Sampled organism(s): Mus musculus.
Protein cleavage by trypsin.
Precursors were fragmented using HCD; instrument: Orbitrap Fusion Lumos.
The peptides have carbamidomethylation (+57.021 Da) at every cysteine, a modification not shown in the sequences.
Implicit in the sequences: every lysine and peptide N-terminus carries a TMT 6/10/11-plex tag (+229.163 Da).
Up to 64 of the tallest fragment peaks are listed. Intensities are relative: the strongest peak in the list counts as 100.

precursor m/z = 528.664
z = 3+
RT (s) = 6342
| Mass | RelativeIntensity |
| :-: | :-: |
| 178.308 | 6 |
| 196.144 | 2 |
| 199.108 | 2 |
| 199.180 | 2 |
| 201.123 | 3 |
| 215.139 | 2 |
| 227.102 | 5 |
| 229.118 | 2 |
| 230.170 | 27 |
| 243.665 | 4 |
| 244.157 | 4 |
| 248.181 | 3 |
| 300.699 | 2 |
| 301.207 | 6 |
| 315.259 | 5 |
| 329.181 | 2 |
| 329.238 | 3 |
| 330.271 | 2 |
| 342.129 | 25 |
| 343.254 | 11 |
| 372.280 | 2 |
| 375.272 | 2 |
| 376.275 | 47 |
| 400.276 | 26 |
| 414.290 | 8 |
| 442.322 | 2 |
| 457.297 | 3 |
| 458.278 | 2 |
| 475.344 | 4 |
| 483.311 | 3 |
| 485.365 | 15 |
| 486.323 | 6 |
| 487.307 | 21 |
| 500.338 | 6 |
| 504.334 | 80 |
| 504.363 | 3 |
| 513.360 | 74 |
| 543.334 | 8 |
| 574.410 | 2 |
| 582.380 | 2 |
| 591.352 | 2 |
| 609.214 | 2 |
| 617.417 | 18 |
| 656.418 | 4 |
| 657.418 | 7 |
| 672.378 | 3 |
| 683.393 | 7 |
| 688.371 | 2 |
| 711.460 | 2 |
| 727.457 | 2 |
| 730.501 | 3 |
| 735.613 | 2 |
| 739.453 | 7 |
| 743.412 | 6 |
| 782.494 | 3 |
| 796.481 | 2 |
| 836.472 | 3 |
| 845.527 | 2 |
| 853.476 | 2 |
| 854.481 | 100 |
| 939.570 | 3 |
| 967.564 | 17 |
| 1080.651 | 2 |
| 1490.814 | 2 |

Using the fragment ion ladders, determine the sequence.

The precursor has m/z 528.664 and charge 3+, which gives a neutral mass of 1582.970 Da.

Reading from the C-terminal end, the y series starts at water plus a proton (19.018):
y1 376.275: +357.257 = K(+229.16)
y2 504.334: +128.059 = Q
y3 617.417: +113.083 = L/I
y4 730.501: +113.084 = L/I
y5 845.527: +115.026 = D
Step from the last y ion to MH+: 738.45 = an unassigned stretch

b ladder, starting at 1.007 for a proton, read from the N-terminus:
b1 343.254: +342.247 = L/I with the terminal +229.16
b2 400.276: +57.022 = G
b3 513.360: +113.084 = L/I
b5 739.453: +226.093 = a gap that may be E + P (this step gives no order)
b6 854.481: +115.028 = D
b7 967.564: +113.083 = L/I
b8 1080.651: +113.087 = L/I
From: last b ion; to: whole peptide (MH+ - H2O); difference: 485.32 = a gap that may be K(+229.16) + Q (this step gives no order)

These steps get as far as LGL{226.093}DLLQK, leaving the gaps open. I and L are not distinguished.

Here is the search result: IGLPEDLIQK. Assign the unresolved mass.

The gap of 226.093 is PE, calculated 226.095.
Peptide mass: 1582.970 Da (calculated).

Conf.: 0.99
Marked peaks:
y1: 376.275
y2: 504.334
y3: 617.417
y4: 730.501
y5: 845.527
b1: 343.254
b2: 400.276
b3: 513.360
b5: 739.453
b6: 854.481
b7: 967.564
b8: 1080.651
y2-H2O: 486.323
y2-NH3: 487.307
y2-NH3^2+: 244.157
y3-NH3^2+: 300.699
b6-H2O: 836.472
a1: 315.259
a2: 372.280
a3: 485.365
a5: 711.460
a7: 939.570
PE-CO internal: 199.108
DL-CO internal: 201.123
PE internal: 227.102
DL internal: 229.118
PED internal: 342.129
tag ion: 230.170